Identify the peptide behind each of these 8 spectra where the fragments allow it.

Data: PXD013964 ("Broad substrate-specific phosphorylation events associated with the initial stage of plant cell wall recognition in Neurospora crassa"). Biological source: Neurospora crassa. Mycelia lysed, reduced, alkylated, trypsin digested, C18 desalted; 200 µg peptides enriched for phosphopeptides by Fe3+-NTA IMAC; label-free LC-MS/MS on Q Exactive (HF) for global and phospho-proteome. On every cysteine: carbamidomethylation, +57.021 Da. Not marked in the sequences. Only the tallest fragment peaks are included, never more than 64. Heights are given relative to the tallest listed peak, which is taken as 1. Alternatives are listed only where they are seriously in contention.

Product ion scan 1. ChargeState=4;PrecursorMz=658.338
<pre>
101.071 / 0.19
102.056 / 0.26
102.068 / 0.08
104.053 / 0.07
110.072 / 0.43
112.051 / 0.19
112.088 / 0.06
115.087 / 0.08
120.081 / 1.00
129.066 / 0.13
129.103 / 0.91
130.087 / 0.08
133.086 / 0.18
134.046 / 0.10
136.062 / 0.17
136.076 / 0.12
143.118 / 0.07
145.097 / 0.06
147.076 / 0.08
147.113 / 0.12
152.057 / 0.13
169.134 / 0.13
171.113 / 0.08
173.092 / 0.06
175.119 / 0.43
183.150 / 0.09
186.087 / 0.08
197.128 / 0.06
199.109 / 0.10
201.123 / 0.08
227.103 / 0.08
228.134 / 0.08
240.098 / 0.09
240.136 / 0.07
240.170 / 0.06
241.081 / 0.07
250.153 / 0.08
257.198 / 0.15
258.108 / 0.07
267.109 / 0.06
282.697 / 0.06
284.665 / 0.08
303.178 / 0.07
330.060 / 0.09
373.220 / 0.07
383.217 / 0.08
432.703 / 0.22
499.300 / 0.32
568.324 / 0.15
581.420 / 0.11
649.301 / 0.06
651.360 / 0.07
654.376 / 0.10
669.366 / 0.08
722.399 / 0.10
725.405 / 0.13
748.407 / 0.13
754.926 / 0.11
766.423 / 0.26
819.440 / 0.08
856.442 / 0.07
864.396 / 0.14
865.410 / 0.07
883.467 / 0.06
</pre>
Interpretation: no reliable match

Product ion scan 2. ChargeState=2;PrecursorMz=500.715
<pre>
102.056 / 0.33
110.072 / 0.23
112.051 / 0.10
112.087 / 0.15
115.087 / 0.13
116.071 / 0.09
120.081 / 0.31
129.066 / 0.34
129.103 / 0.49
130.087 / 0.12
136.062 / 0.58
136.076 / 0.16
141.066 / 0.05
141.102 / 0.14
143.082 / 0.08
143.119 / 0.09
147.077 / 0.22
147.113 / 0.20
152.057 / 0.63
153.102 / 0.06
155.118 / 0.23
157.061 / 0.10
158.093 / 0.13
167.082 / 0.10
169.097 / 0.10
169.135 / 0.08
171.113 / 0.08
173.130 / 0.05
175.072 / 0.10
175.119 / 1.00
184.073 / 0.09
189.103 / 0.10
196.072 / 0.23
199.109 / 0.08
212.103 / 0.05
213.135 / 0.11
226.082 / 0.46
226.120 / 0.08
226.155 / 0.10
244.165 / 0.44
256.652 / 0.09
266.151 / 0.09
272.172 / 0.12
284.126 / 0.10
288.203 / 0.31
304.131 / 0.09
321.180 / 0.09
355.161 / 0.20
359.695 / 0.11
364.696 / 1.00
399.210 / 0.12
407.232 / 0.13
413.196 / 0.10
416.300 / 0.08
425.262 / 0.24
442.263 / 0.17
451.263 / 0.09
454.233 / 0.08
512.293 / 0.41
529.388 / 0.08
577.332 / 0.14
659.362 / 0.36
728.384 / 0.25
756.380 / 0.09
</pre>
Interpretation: SSS(ph)FSHLR
How sure: 95%
PTMs: phosphorylation on S3; Monoisotopic mass: 999.4175 Da; Bonds covered: 6 of 7; Order not fixed by the main ion series: none
Matched peaks:
ion	m/z
y6-H3PO4++	364.696
y1	175.119
y4	512.293
y5	659.362
immonium F	120.081
y2	288.203
y6-H3PO4	728.384
y3	425.262
immonium H	110.072
a2	147.077
immonium R-NH3	112.087
y1-NH3	158.093
b2-H2O	157.061
b2	175.072
y4++	256.652
y5-H2O++	321.180

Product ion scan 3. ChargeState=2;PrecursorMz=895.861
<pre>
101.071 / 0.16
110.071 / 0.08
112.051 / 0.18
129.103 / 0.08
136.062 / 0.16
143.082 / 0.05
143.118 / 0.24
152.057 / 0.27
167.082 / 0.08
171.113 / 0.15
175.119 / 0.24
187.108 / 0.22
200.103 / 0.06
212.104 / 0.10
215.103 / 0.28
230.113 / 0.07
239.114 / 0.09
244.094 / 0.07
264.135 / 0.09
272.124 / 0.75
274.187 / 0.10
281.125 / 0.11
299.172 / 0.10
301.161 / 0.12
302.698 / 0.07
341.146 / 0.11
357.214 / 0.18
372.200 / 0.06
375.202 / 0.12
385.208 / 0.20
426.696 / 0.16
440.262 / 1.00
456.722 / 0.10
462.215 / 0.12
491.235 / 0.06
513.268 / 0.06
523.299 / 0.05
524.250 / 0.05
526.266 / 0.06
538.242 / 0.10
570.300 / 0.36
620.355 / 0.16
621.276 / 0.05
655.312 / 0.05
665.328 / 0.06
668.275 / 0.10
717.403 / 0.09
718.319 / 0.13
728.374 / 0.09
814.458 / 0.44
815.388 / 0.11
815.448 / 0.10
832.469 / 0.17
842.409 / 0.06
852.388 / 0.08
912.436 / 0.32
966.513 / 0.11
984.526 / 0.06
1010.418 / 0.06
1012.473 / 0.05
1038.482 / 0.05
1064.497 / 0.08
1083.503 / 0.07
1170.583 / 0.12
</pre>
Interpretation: DVGIQTS(ph)PPPT(ph)PS(ph)VR
How sure: 75%
Competing matches: DVGIQT(ph)SPPPT(ph)PS(ph)VR (confidence 25%)
The fragments leave the site open.
Matched peaks, assuming the first:
ion	m/z
y4-H3PO4	440.262
b3	272.124
y8-H3PO4	912.436
b2	215.103
y1	175.119
a2	187.108
b4	385.208
a4	357.214
immonium Q	101.071
y7-H3PO4	815.388
y2	274.187
y8-H3PO4++	456.722
internal-GIQ	299.172
y4	538.242
y8	1010.418
b5	513.268
y5-H3PO4	621.276

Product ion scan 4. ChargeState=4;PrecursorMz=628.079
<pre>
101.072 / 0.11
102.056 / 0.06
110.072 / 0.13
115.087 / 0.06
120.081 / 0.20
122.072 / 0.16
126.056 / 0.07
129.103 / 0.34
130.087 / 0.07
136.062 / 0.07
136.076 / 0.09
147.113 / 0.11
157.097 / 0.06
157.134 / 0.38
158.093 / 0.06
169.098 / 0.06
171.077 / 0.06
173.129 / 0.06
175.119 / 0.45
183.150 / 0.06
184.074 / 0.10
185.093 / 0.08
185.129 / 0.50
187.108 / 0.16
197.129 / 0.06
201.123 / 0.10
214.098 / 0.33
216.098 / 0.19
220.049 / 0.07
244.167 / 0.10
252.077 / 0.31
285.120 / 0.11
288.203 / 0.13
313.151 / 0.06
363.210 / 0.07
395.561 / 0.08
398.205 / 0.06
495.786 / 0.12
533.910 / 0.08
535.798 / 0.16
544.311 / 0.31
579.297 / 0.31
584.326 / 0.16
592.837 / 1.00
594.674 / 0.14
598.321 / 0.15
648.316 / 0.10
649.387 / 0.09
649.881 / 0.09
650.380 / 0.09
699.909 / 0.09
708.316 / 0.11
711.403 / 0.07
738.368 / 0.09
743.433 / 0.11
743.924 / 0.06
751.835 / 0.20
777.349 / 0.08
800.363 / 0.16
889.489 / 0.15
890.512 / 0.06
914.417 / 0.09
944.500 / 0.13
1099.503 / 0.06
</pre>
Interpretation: TNS(ph)LTVISQSTLPPPSRPQHLR
How sure: 70%
Competing matches: TNSLT(ph)VISQSTLPPPSRPQHLR (confidence 20%); TNSLTVIS(ph)QSTLPPPSRPQHLR (confidence 5%)
The fragments leave the site open.
Matched peaks, assuming the first:
ion	m/z
y10++	592.837
y1	175.119
y9++	544.311
b2	216.098
y10-NH3++	584.326
y9-NH3++	535.798
b6-H3PO4	598.321
y2	288.203
immonium H	110.072
y8++	495.786
b3-H3PO4	285.120
immonium Q	101.072
y5	650.380
y11++	649.387
y12++	699.909
y11++ M+1	649.881
y10+++	395.561
y9+++	363.210
b7-H3PO4	711.403
b4-H3PO4	398.205
y1-NH3	158.093

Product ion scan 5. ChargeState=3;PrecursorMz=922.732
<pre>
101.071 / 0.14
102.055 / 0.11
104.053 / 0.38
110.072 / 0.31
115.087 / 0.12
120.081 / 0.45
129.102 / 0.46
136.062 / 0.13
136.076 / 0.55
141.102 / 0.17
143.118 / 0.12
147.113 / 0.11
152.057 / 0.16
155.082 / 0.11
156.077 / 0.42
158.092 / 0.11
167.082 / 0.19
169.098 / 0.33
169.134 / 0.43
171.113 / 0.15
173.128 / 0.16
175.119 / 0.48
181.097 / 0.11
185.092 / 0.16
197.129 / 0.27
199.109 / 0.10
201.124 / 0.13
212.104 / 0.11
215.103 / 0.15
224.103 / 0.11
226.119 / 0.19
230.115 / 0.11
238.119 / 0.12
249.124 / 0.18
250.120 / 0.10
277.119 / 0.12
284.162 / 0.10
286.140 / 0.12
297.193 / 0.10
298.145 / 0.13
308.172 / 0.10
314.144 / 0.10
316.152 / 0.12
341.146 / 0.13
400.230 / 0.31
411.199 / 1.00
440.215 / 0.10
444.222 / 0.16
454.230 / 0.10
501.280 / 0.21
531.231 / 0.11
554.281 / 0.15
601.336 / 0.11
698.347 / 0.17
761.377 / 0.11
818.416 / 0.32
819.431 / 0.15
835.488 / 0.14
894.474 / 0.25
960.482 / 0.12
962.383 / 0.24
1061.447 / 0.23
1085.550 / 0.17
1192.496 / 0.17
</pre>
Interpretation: no peptide assigned

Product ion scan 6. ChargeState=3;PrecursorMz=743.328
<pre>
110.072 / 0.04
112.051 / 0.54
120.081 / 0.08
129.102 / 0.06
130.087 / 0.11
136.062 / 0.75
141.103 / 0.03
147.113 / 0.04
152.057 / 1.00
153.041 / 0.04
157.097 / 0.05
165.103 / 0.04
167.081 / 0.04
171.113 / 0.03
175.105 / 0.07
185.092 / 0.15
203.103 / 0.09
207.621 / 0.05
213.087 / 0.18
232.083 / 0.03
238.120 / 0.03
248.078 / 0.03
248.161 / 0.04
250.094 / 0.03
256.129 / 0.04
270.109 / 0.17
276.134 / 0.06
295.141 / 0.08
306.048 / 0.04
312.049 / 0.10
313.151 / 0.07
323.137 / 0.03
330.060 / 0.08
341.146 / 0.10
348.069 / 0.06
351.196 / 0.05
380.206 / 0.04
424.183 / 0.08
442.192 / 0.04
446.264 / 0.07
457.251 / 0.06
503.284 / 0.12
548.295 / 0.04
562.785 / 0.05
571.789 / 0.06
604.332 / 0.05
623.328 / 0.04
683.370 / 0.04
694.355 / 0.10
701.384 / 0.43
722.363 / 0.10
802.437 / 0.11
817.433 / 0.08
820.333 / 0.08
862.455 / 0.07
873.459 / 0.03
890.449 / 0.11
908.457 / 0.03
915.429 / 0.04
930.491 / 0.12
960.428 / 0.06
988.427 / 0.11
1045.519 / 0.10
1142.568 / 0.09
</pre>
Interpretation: TTAS(ph)PRGS(ph)PAPDGATPTGPTTK
How sure: 85%
PTMs: phosphorylation on S4 and phosphorylation on S8; Monoisotopic mass: 2226.9559 Da; Bonds covered: 12 of 21; Order not fixed by the main ion series: A3-A10, G13-A14
Matched peaks:
ion	m/z
y7	701.384
internal-PDG	270.109
b2-H2O	185.092
y5	503.284
y10	930.491
y1-NH3	130.087
b10-H3PO4	988.427
y8	802.437
internal-APDG	341.146
y11	1045.519
b2	203.103
y12	1142.568
b8-H3PO4	820.333
y4	446.264
y3++	175.105
y12++	571.789
y1-H2O	129.102
y12-H2O++	562.785
y7++	351.196
y6	604.332
y2	248.161
y7-H2O	683.370
internal-PDGAT	442.192
y1	147.113
b3-H2O	256.129

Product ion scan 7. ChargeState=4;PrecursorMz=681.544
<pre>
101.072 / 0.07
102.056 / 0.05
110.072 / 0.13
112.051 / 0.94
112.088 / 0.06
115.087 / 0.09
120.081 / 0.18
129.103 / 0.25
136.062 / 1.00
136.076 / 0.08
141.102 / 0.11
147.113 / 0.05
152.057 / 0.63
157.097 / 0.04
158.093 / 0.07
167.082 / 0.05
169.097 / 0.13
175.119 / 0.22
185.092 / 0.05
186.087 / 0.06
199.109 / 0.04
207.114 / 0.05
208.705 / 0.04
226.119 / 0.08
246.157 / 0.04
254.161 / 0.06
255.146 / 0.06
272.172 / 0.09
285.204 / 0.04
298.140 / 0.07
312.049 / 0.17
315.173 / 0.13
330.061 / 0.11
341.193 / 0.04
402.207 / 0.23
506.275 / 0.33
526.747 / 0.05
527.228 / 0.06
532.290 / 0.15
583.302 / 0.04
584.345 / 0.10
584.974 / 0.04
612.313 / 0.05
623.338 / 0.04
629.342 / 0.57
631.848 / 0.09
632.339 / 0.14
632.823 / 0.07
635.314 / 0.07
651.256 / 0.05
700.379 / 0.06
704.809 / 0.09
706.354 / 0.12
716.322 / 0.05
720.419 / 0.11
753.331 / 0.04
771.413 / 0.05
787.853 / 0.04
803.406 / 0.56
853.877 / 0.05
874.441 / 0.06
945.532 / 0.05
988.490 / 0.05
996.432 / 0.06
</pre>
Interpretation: no confident match

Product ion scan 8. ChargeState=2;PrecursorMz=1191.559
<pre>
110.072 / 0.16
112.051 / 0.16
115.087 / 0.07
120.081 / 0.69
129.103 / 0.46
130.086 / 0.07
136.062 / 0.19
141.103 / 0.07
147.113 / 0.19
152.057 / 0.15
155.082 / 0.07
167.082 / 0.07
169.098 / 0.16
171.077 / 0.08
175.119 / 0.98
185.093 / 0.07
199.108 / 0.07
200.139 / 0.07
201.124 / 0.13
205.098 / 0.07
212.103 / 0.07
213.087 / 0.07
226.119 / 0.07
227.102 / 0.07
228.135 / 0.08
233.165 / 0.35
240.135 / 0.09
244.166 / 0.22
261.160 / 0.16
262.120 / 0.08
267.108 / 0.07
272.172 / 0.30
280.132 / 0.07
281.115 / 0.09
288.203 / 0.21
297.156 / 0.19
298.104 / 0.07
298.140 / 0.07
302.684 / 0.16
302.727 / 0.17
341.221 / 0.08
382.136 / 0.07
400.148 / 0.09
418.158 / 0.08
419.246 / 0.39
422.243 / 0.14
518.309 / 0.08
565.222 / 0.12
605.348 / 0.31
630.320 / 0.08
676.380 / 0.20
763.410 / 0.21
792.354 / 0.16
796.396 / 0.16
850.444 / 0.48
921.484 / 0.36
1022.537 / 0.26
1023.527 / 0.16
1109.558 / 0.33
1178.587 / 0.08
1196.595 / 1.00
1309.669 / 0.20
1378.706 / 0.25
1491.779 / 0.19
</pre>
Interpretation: IFGGSTDNLS(ph)ISSTASSASVMIR isolated at M+1
How sure: 99%
PTMs: phosphorylation on S10; Monoisotopic mass: 2380.0982 Da; Bonds covered: 15 of 22; Order not fixed by the main ion series: I1-F2, G3-N8, L9-S10
Matched peaks:
ion	m/z
y12	1196.595
y1	175.119
immonium F	120.081
y8	850.444
y3	419.246
y9	921.484
a2	233.165
y11	1109.558
y5	605.348
y10	1022.537
y14-H3PO4	1378.706
y7	763.410
y2	288.203
y13	1309.669
y6	676.380
y15-H3PO4	1491.779
y10 M+1	1023.527
b2	261.160
b8	792.354
internal-IS	201.124
internal-FGG	262.120
internal-STDN	418.158
internal-NL	228.135
y12-H2O	1178.587
y4	518.309
internal-FG	205.098
internal-NL-CO	200.139